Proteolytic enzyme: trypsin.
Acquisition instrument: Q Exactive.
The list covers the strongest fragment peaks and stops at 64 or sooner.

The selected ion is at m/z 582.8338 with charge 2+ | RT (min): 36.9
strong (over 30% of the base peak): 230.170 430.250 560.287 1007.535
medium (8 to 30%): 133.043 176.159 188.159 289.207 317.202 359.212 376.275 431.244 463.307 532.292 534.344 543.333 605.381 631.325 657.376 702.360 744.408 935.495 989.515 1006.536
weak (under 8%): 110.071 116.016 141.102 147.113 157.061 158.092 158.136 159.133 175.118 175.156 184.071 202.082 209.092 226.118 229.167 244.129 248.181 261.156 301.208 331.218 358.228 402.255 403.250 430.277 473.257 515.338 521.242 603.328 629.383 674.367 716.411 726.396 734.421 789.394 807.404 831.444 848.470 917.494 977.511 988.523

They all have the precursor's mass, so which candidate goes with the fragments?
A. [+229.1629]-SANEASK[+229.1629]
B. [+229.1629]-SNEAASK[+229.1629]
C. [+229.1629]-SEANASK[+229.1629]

(B)
b and y ions matched to peaks: 8 for A, 12 for B and 8 for C.

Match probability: 0.99
Fragment annotation:
  230.170 tag ion
  289.207 a1
  317.202 b1
  376.275 y1
  403.250 a2
  431.244 b2
  463.307 y2
  532.292 a3
  534.344 y3
  560.287 b3
  603.328 a4
  605.381 y4
  631.325 b4
  674.367 a5
  702.360 b5
  716.411 y5-H2O
  734.421 y5
  789.394 b6
  831.444 y6-NH3
  848.470 y6